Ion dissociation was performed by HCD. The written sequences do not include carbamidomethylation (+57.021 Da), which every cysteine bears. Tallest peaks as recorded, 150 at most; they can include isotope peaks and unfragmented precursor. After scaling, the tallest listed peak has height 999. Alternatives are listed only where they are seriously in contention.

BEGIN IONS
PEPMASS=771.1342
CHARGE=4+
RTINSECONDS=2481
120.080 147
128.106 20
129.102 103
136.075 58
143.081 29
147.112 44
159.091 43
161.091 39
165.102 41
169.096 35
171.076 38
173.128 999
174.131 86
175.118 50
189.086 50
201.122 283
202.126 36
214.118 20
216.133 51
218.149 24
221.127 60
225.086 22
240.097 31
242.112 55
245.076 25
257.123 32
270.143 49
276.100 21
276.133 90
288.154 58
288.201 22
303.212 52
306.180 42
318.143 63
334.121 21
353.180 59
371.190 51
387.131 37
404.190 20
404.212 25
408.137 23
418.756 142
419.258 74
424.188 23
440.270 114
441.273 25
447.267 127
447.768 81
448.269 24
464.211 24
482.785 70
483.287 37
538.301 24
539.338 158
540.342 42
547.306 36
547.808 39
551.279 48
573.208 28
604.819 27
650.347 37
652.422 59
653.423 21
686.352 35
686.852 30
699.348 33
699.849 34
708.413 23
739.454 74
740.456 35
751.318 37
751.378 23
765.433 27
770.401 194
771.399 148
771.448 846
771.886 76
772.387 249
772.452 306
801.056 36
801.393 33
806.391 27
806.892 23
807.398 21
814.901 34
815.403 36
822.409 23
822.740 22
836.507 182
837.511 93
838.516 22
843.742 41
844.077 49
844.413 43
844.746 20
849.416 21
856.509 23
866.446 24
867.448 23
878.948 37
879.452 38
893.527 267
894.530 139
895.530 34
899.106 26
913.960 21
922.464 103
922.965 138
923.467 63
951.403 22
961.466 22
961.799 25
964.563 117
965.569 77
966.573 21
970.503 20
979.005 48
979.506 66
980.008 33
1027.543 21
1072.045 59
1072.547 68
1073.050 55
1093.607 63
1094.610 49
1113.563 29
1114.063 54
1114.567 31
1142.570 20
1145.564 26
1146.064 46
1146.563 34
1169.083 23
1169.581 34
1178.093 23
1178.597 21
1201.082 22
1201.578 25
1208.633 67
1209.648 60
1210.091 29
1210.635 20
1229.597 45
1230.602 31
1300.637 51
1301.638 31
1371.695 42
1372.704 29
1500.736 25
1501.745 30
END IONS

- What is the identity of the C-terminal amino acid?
  Residue: lysine (K).

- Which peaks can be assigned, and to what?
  {"147.112": "y1 +K", "303.212": "y2 +R", "440.270": "y3 +H", "539.338": "y4 +V", "652.422": "y5 +I", "739.454": "y6 +S", "836.507": "y7 +P", "418.756": "y7^2", "893.527": "y8 +G", "447.267": "y8^2", "964.563": "y9 +A", "482.785": "y9^2", "1093.607": "y10 +E", "547.306": "y10^2", "1208.633": "y11 +D", "604.819": "y11^2", "1371.695": "y12 +Y", "686.352": "y12^2", "1500.736": "y13 +E", "814.901": "y14^2 +Q", "878.948": "y15^2 +K", "922.464": "y16^2 +S", "979.005": "y17^2 +I", "1072.045": "y18^2 +W", "1145.564": "y19^2 +M(ox)", "849.416": "y21^3 +QQ", "699.348": "y23^4 +TF", "201.122": "b2 +SL", "288.154": "b3 +S", "129.102": "y1-H2O", "538.301": "y10-H2O^2", "806.391": "y14-NH3^2", "1113.563": "y19-CH4SO^2", "1201.082": "y20-NH3^2", "270.143": "b3-H2O", "371.190": "b4-H2O", "173.128": "a2", "161.091": "internal-ST-CO", "171.076": "internal-ST-H2O", "189.086": "internal-ST", "216.133": "internal-SK", "242.112": "internal-GPS", "245.076": "internal-DE", "257.123": "internal-QQ", "276.100": "internal-QM(ox)", "276.133": "internal-FQ", "334.121": "internal-M(ox)W", "404.190": "internal-FQQ", "408.137": "internal-EYD", "464.211": "internal-STFQ", "120.080": "immonium F", "136.075": "immonium Y", "159.091": "immonium W", "174.131": "a2 iso1", "202.126": "b2 iso1", "419.258": "y7^2 iso1", "441.273": "y3 iso1", "447.768": "y8^2 iso1", "448.269": "y8^2 iso2", "483.287": "y9^2 iso1", "540.342": "y4 iso1", "547.808": "y10^2 iso1", "653.423": "y5 iso1", "686.852": "y12^2 iso1", "740.456": "y6 iso1", "806.892": "y14-NH3^2 iso1", "807.398": "y14-NH3^2 iso2", "815.403": "y14^2 iso1", "837.511": "y7 iso1", "838.516": "y7 iso2", "879.452": "y15^2 iso1", "894.530": "y8 iso1", "895.530": "y8 iso2", "922.965": "y16^2 iso1", "923.467": "y16^2 iso2", "965.569": "y9 iso1", "966.573": "y9 iso2", "979.506": "y17^2 iso1", "980.008": "y17^2 iso2", "1072.547": "y18^2 iso1", "1073.050": "y18^2 iso2", "1094.610": "y10 iso1", "1114.063": "y19-CH4SO^2 iso1", "1114.567": "y19-CH4SO^2 iso2", "1146.064": "y19^2 iso1", "1146.563": "y19^2 iso2", "1201.578": "y20-NH3^2 iso1", "1372.704": "y12 iso1", "1501.745": "y13 iso1"}

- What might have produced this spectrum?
  * SLSTFQQM(ox)WISKQEYDEAGPSIVHRK [0.99]